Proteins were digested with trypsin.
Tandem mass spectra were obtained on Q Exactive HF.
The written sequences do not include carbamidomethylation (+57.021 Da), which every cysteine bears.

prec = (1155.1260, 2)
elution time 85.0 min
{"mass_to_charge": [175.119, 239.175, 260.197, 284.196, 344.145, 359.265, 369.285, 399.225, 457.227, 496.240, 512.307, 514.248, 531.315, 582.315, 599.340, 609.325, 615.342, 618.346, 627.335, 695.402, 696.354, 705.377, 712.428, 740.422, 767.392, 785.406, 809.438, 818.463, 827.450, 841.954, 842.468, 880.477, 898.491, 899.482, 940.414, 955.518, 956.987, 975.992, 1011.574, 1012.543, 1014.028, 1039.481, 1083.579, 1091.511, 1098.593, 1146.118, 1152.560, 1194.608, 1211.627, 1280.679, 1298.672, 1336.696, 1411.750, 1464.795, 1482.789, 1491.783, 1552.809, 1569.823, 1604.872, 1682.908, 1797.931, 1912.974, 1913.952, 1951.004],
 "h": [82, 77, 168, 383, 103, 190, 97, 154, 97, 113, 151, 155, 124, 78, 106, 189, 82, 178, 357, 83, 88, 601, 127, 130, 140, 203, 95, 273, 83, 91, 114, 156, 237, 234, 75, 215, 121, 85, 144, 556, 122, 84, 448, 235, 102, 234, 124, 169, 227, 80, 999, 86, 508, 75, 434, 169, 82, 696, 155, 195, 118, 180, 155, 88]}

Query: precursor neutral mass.
Subtract 1.00728 from the m/z and multiply the result by 2: 2308.237 Da.

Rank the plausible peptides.
LGLLDDLSALSQAGHISSGDVLK (99%)

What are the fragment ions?
260.197 → y2
284.196 → b3
344.145 → int. LDD
359.265 → y3
399.225 → int. GLLD
457.227 → int. LLDD
512.307 → b5
531.315 → y5
599.340 → a6
609.325 → b6-H2O
618.346 → y6
627.335 → b6
705.377 → y7
712.428 → a7
740.422 → b7
785.406 → y16(2+)
809.438 → b8-H2O
818.463 → y8
827.450 → b8
841.954 → y17(2+)
880.477 → b9-H2O
898.491 → b9
899.482 → y18(2+)
955.518 → y9
956.987 → y19(2+)
975.992 → b20(2+)
1011.574 → b10
1012.543 → y10
1083.579 → y11
1098.593 → b11
1146.118 → precursor-H2O(2+)
1194.608 → y12-NH3
1211.627 → y12
1280.679 → b13-NH3
1298.672 → y13
1336.696 → b14-H2O
1411.750 → y14
1464.795 → y15-H2O
1482.789 → y15
1491.783 → b15
1552.809 → y16-NH3
1569.823 → y16
1604.872 → b16
1682.908 → y17
1797.931 → y18
1912.974 → y19

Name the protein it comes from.
Aminopeptidase (A0A7M7H8G4), residues 693 to 715 (other genes whose proteins hold it: 1).

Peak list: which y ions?
y2, y3, y5, y6, y7, y8, y9, y10, y11, y12, y13, y14, y15, y16, y17, y18 and y19.